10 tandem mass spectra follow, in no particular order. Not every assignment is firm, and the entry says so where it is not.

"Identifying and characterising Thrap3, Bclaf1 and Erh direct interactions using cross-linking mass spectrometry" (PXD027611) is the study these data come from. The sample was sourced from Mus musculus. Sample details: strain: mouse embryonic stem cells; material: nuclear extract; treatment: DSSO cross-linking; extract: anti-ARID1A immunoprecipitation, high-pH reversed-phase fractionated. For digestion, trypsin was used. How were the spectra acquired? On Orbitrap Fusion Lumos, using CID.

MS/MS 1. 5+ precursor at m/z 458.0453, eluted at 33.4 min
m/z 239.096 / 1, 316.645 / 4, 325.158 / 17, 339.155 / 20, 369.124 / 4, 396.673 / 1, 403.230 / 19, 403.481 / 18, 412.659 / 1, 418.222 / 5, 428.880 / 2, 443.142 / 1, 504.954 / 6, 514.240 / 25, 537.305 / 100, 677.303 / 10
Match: RDQNYPGAIAIHHPNVAEKR
Confidence in the match: possible
Marked peaks: {"y14+++": 504.954, "y15+++": 537.305, "b4": 514.240, "b5": 677.303, "b5++": 339.155}

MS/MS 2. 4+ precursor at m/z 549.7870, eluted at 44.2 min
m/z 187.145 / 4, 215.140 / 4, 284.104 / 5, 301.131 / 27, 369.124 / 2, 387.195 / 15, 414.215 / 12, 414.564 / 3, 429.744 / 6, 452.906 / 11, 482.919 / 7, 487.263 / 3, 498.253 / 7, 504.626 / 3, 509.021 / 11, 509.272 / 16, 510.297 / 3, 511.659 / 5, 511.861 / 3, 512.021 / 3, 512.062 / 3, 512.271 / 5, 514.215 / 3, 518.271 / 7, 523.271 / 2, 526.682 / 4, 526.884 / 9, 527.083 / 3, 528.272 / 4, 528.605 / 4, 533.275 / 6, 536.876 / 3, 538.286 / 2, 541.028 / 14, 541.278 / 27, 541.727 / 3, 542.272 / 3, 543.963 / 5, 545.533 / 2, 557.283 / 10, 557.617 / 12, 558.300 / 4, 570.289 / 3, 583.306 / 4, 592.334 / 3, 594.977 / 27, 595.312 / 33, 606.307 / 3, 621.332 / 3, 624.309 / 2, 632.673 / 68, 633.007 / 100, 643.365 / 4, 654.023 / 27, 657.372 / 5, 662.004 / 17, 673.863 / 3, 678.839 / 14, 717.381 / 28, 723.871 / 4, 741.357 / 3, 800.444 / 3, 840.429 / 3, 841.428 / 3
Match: YHLLSPEDREELAGGTRPR
Confidence in the match: probable
Formula: C94H150N30O31
Protein match: Kelch-like protein 7 (Klhl7, Q8BUL5)
Residues: 269-287
Stretches of unproven order: P6-E7, R9-A13, G14-R19
Marked peaks: {"y6": 643.365, "y11+++": 414.564, "y12+++": 452.906, "y14+++": 528.272, "y15+++": 557.283, "y16+++": 594.977, "y17+++": 632.673, "y18++++": 509.021, "b2": 301.131, "b3": 414.215, "b7": 840.429, "parent-NH3++++": 545.533, "y18++++ M+1": 509.272, "y14+++ M+1": 528.605, "y15+++ M+1": 557.617, "y16+++ M+1": 595.312, "y17+++ M+1": 633.007}

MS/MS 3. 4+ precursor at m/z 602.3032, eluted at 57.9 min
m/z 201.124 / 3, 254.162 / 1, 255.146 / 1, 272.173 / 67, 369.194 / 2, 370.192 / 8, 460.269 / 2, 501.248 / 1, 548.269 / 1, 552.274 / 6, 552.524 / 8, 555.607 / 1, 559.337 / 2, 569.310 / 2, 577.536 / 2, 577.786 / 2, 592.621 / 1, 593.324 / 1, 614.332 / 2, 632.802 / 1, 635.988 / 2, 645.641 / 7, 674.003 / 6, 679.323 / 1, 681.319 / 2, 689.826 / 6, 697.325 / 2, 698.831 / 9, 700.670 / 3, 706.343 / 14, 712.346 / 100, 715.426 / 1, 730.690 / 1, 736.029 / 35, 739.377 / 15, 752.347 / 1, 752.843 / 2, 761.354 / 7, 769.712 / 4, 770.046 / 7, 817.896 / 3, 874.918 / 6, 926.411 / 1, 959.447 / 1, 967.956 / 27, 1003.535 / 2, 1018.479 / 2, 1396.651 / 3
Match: VTWNLQEAEHSTPAALDRDPR
Confidence in the match: probable
Formula: C103H160N32O35
Protein match: PHD and RING finger domain-containing protein 1 (Phrf1, A6H619)
Residues: 1411-1431
Stretches of unproven order: W3-N4, E7-T12, P13-R18, P20-R21
Marked peaks: {"y2": 272.173, "y15+++": 555.607, "y17+++": 635.988, "y19+++": 736.029, "y19++++": 552.274, "y20+++": 769.712, "y20++++": 577.536, "b2": 201.124, "b4": 501.248, "b5": 614.332, "b12": 1396.651, "b12++": 698.831, "b18+++": 674.003, "b19+++": 712.346, "y2-H2O": 254.162, "y2-NH3": 255.146, "b3-H2O": 369.194, "b12-H2O++": 689.826, "y19++++ M+1": 552.524, "y20++++ M+1": 577.786, "y20+++ M+1": 770.046}

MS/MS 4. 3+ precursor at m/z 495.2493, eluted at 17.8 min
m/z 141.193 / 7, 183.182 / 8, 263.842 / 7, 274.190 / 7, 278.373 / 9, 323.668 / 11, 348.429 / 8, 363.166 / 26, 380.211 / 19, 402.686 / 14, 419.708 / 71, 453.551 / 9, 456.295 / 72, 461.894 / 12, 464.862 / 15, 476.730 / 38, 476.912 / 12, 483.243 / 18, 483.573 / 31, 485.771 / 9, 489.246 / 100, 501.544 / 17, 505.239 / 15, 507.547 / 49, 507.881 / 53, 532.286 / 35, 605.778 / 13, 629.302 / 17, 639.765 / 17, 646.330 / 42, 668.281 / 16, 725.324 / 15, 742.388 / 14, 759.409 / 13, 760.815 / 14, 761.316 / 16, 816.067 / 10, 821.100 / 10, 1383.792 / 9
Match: THSSSPQLNGSNVR
Confidence in the match: probable
Formula: C59H98N22O23
Protein match: PHD and RING finger domain-containing protein 1 (Phrf1, A6H619)
Residues: 630-643
Stretches of unproven order: T1-Q7, S11-N12, V13-R14
Marked peaks: {"y2": 274.190, "y5": 532.286, "y6": 646.330, "y6++": 323.668, "y7": 759.409, "y7++": 380.211, "b7": 725.324, "b7++": 363.166, "b8++": 419.708, "b9++": 476.730, "b10++": 505.239, "b12++": 605.778, "y6-NH3": 629.302, "y7-NH3": 742.388, "parent-H2O+++": 489.246}

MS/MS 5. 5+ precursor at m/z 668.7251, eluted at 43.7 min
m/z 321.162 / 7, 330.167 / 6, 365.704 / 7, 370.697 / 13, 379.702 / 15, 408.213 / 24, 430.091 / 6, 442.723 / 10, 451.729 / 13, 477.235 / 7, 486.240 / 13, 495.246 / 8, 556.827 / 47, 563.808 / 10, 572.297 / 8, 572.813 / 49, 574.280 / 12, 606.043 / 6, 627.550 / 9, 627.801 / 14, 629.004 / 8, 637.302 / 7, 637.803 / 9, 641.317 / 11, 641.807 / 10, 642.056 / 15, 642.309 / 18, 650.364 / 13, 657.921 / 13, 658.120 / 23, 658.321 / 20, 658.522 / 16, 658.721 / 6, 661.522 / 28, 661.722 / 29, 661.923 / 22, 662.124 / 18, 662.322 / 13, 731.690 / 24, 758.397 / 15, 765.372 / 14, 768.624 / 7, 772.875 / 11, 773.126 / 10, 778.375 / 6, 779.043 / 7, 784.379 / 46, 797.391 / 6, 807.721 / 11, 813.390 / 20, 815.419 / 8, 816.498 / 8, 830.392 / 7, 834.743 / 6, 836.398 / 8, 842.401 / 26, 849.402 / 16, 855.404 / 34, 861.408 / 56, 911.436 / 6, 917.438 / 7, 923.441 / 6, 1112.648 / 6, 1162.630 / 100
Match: HPHSLSVGSSGTPLQRPQRPQEGDWDAEDR
Confidence in the match: probable
Formula: C140H215N47O49
Protein match: PHD and ring finger domains 1 (Phrf1, F7ANA1)
Residues: 512-541
Stretches of unproven order: H1-L5, P13-R30
Marked peaks: {"y18+++": 731.690, "y19+++": 765.372, "y20+++": 784.379, "y21+++": 813.390, "y22+++": 842.401, "y23+++": 861.408, "y25+++": 923.441, "b5": 572.297, "b6++": 330.167, "b7": 758.397, "b7++": 379.702, "b8": 815.419, "b8++": 408.213, "b9++": 451.729, "b10++": 495.246, "b12++": 574.280, "b6-H2O": 641.317, "b6-H2O++": 321.162, "b7-H2O++": 370.697, "b9-H2O++": 442.723, "b10-H2O++": 486.240}

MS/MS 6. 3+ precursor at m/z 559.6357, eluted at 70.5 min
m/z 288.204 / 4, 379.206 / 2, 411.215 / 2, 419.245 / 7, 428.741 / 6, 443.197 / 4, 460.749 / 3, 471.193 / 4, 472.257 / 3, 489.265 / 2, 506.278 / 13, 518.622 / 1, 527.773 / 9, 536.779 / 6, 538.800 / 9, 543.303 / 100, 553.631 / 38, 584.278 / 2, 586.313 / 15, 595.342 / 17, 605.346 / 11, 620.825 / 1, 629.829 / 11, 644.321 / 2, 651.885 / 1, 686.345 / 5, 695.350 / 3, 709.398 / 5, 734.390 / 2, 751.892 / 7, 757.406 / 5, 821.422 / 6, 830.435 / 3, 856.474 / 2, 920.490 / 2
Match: RQMDIIVSEVSMIR
Confidence in the match: confident
Formula: C70H125N21O22S2
Protein match: DNA-directed RNA polymerase II subunit RPB2 (Polr2b, Q8CFI7)
Residues: 592-605
Stretches of unproven order: R1-I5
Marked peaks: {"y2": 288.204, "y3": 419.245, "y4": 506.278, "y5": 605.346, "y6": 734.390, "y7": 821.422, "y7++": 411.215, "y8": 920.490, "y8++": 460.749, "b5": 644.321, "b6": 757.406, "b6++": 379.206, "b7": 856.474, "b7++": 428.741, "b8++": 472.257, "b9++": 536.779, "b10++": 586.313, "b11++": 629.829, "b12++": 695.350, "b13++": 751.892, "b9-H2O++": 527.773, "b11-H2O++": 620.825, "b12-H2O++": 686.345, "parent-H2O+++": 553.631}

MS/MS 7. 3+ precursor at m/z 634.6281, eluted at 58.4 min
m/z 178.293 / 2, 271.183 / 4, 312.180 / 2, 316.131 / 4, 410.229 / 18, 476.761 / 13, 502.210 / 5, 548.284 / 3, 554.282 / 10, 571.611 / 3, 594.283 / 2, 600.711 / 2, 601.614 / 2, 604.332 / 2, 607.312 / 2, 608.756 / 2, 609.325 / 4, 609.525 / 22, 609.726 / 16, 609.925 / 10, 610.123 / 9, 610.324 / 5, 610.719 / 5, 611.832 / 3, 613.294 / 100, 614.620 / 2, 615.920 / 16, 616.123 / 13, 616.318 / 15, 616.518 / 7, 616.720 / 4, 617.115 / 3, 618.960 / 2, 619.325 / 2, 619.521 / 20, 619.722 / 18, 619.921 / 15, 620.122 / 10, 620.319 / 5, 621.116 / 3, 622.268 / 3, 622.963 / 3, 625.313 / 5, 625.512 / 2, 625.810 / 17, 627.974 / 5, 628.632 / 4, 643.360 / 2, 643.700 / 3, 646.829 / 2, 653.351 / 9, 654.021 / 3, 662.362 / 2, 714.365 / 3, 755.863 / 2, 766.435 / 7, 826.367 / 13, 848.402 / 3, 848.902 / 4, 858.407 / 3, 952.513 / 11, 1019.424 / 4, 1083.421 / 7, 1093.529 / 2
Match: (ac)-M(ox)WSEGRYDYDRLPR
Confidence in the match: possible
Marked peaks: {"y4++": 271.183, "y6++": 410.229, "y13+++": 571.611, "b8": 1083.421, "y10-H2O++": 646.829, "y13-NH3++": 848.402, "b8-CH4SO": 1019.424, "parent-CH4SO+++": 613.294, "parent-H2O+++": 628.632, "y13-NH3++ M+1": 848.902}

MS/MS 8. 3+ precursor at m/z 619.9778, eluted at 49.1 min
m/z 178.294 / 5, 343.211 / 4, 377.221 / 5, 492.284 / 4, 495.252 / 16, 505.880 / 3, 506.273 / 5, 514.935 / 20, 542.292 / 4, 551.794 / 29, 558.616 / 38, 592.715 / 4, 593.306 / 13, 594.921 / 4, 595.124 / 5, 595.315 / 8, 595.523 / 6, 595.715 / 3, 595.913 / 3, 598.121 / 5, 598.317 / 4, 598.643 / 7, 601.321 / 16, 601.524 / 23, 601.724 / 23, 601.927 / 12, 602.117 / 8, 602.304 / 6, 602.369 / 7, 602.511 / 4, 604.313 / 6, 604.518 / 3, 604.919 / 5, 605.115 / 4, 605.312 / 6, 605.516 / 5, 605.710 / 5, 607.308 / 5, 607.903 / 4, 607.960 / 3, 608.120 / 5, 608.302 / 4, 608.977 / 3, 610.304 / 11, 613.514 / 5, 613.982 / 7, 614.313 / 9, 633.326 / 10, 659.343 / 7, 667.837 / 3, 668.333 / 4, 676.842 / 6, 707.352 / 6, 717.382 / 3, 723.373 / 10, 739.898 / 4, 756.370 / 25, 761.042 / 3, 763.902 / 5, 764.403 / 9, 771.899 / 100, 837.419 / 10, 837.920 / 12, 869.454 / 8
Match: SPMPGAAYPRPGM(ox)LPGSR
Confidence in the match: probable
Formula: C80H128N24O23S2
Protein match: SWI/SNF-related matrix-associated actin-dependent regulator of chromatin subfamily D member 1 (Smarcd1, Q61466)
Residues: 51-68
Stretches of unproven order: S1-P2, G5-A6, A7-Y8, P9-R18
Marked peaks: {"y10++": 542.292, "y12++": 659.343, "y14++": 723.373, "y15++": 771.899, "y15+++": 514.935, "y16++": 837.419, "y16+++": 558.616, "y15-CH4SO++": 739.898, "parent-CH4SO+++": 598.643, "y16++ M+1": 837.920}

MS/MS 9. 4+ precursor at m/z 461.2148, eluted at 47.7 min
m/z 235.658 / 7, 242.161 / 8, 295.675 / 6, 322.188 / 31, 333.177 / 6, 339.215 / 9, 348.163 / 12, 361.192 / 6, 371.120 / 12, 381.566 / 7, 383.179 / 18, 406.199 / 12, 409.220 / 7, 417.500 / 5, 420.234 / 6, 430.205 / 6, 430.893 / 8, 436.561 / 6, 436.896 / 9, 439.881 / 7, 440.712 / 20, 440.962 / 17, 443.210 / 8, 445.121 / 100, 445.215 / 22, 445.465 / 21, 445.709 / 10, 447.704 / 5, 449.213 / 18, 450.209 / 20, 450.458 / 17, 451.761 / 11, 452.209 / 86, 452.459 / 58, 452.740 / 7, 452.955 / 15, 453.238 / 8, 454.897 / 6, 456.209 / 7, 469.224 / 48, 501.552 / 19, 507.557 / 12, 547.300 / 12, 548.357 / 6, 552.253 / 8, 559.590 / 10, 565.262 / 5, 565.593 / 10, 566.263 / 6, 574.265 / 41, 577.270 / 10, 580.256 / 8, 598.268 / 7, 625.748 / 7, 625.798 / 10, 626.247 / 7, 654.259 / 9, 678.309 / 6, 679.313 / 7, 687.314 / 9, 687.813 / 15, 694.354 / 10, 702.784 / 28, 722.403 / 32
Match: FDRLETHM(ox)TPEM(ox)FR
Confidence in the match: probable
Formula: C79H120N22O25S2
Protein match: ATP-dependent RNA helicase A (Dhx9, O70133)
Residues: 784-797
Stretches of unproven order: D2-T9, F13-R14
Marked peaks: {"y2": 322.188, "y3": 469.224, "y4": 598.268, "y5++": 348.163, "y13+++": 565.593, "b9++": 574.265, "b9+++": 383.179, "b11++": 687.314, "b12+++": 507.557, "y4-H2O": 580.256, "b9-H2O++": 565.262, "b11-H2O++": 678.309, "parent-CH4SO++++": 445.215, "parent-CH4SO++++ M+1": 445.465}

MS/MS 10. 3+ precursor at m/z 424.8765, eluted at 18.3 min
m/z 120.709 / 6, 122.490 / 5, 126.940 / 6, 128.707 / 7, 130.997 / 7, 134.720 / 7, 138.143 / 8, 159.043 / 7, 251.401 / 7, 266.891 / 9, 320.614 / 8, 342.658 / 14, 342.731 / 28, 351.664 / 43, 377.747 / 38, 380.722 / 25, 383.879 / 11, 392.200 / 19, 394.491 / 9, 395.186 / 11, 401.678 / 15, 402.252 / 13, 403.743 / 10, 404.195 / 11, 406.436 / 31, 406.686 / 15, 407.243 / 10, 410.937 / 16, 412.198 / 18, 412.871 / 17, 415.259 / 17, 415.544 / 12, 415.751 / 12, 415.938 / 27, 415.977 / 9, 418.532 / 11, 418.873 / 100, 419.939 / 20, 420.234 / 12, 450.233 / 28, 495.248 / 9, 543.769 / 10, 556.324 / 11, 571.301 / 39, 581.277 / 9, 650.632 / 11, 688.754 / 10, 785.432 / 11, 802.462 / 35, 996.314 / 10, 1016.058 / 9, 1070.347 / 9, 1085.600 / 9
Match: WLRDDHSTSR
Confidence in the match: likely
Marked peaks: {"y4": 450.233, "y6++": 351.664, "y9++": 543.769, "b4": 571.301, "b6++": 412.198, "y6-H2O++": 342.658, "parent-H2O+++": 418.873}